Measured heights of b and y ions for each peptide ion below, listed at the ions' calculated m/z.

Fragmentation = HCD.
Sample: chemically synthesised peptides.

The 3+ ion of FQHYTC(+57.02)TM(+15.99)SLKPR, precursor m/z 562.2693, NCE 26
[272.172, 9] "y2"
[276.134, 23] "b2"
[400.267, 9] "y3"
[413.193, 23] "b3"
[504.752, 5] "y8(2+)"
[513.351, 5] "y4"
[555.276, 23] "y9(2+)"
[600.383, 18] "y5"
[636.807, 45] "y10(2+)"
[705.337, 100] "y11(2+)"

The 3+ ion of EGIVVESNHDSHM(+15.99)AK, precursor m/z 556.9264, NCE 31
[147.113, 3] "y1"
[187.071, 12] "b2"
[218.150, 6] "y2"
[300.155, 8] "b3"
[365.185, 5] "y3"
[421.185, 5] "y7(2+)"
[478.206, 4] "y8(2+)"
[502.244, 2] "y4"
[521.722, 23] "y9(2+)"
[586.243, 54] "y10(2+)"
[589.276, 7] "y5"
[635.778, 100] "y11(2+)"
[685.312, 49] "y12(2+)"
[704.303, 7] "y6"
[741.854, 3] "y13(2+)"
[770.365, 4] "y14(2+)"
[841.362, 5] "y7"
[955.405, 2] "y8"
[1042.437, 4] "y9"
[1171.480, 3] "y10"

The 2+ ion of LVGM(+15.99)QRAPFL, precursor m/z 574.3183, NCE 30
[132.102, 8] "y1"
[213.160, 31] "b2"
[270.181, 7] "b3"
[279.170, 5] "y2"
[376.223, 20] "y3"
[386.710, 8] "b7(2+)"
[417.217, 2] "b4"
[435.237, 6] "b8(2+)"
[439.731, 3] "y7(2+)"
[447.260, 4] "y4"
[468.242, 6] "y8(2+)"
[508.771, 7] "b9(2+)"
[517.776, 13] "y9(2+)"
[603.361, 8] "y5"
[701.376, 5] "b6"
[731.420, 14] "y6"
[772.413, 19] "b7"
[878.455, 6] "y7"
[935.477, 100] "y8"
[1016.535, 3] "b9"
[1034.545, 8] "y9"

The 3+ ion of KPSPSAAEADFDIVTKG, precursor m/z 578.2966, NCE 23
[204.134, 35] "y2"
[226.155, 9] "b2"
[259.171, 5] "y5(2+)"
[284.658, 5] "b6(2+)"
[305.182, 53] "y3"
[313.187, 6] "b3"
[316.684, 3] "y6(2+)"
[320.177, 23] "b7(2+)"
[384.698, 53] "b8(2+)"
[390.219, 22] "y7(2+)"
[404.250, 77] "y4"
[420.217, 33] "b9(2+)"
[447.732, 7] "y8(2+)"
[477.730, 50] "b10(2+)"
[483.251, 12] "y9(2+)"
[497.272, 9] "b5"
[517.334, 43] "y5"
[547.772, 5] "y10(2+)"
[551.264, 17] "b11(2+)"
[568.309, 72] "b6"
[583.290, 2] "y11(2+)"
[608.778, 52] "b12(2+)"
[632.361, 88] "y6"
[639.346, 87] "b7"
[662.325, 2] "y13(2+)"
[665.320, 22] "b13(2+)"
[714.854, 10] "b14(2+)"
[754.367, 2] "y15(2+)"
[765.378, 15] "b15(2+)"
[768.389, 100] "b8"
[779.430, 62] "y7"
[839.426, 24] "b9"
[894.457, 76] "y8"
[954.453, 44] "b10"
[965.494, 45] "y9"
[1094.536, 12] "y10"
[1101.521, 3] "b11"
[1216.548, 21] "b12"
[1329.632, 3] "b13"

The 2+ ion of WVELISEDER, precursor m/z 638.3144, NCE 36
[175.119, 55] "y1"
[286.155, 36] "b2"
[304.162, 100] "y2"
[415.198, 19] "b3"
[419.188, 16] "y3"
[635.263, 43] "y5"
[748.347, 29] "y6"
[861.431, 30] "y7"
[972.467, 24] "b8"
[990.474, 82] "y8"
[1089.542, 23] "y9"

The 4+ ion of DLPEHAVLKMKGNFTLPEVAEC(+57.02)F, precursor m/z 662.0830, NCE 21
[166.086, 72] "y1"
[229.118, 11] "b2"
[326.117, 100] "y2"
[326.171, 9] "b3"
[455.159, 14] "y3"
[561.296, 2] "b15(3+)"
[598.991, 7] "b16(3+)"
[631.341, 4] "b17(3+)"
[674.356, 41] "b18(3+)"
[707.378, 77] "b19(3+)"
[731.057, 75] "b20(3+)"
[762.378, 5] "b7"
[774.072, 80] "b21(3+)"
[806.405, 4] "y21(3+)"
[827.415, 26] "b22(3+)"
[841.440, 5] "b15(2+)"
[851.360, 10] "y7"
[875.462, 4] "b8"
[897.982, 42] "b16(2+)"
[946.509, 3] "b17(2+)"
[1011.030, 19] "b18(2+)"
[1060.564, 9] "b19(2+)"
[1096.083, 12] "b20(2+)"
[1160.604, 8] "b21(2+)"

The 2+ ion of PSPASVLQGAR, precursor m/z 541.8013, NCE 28
[185.092, 17] "b2"
[303.178, 3] "y3"
[353.182, 3] "b4"
[431.236, 5] "y4"
[449.759, 100] "y9(2+)"
[493.275, 12] "y10(2+)"
[544.320, 11] "y5"
[643.389, 6] "y6"
[730.421, 19] "y7"
[801.458, 10] "y8"
[898.510, 37] "y9"
[985.543, 8] "y10"

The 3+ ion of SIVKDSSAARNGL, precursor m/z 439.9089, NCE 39
[132.102, 16] "y1"
[189.123, 6] "y2"
[201.123, 50] "b2"
[300.192, 4] "b3"
[303.166, 8] "y3"
[430.230, 6] "b9(2+)"
[459.267, 24] "y4"
[508.280, 2] "b10(2+)"
[509.767, 14] "y10(2+)"
[530.305, 93] "y5"
[543.314, 8] "b5"
[559.302, 3] "y11(2+)"
[601.342, 61] "y6"
[630.346, 4] "b6"
[688.374, 27] "y7"
[717.378, 2] "b7"
[775.406, 68] "y8"
[859.452, 2] "b9"
[890.433, 100] "y9"
[1018.528, 7] "y10"

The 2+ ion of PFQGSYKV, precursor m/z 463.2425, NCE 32
[118.086, 76] "y1"
[245.128, 90] "b2"
[246.181, 82] "y2"
[341.182, 2] "y6(2+)"
[373.187, 61] "b3"
[404.703, 8] "b7(2+)"
[409.245, 21] "y3"
[414.716, 5] "y7(2+)"
[430.208, 18] "b4"
[496.277, 15] "y4"
[517.241, 24] "b5"
[553.298, 57] "y5"
[680.304, 11] "b6"
[681.357, 53] "y6"
[808.399, 20] "b7"
[828.425, 100] "y7"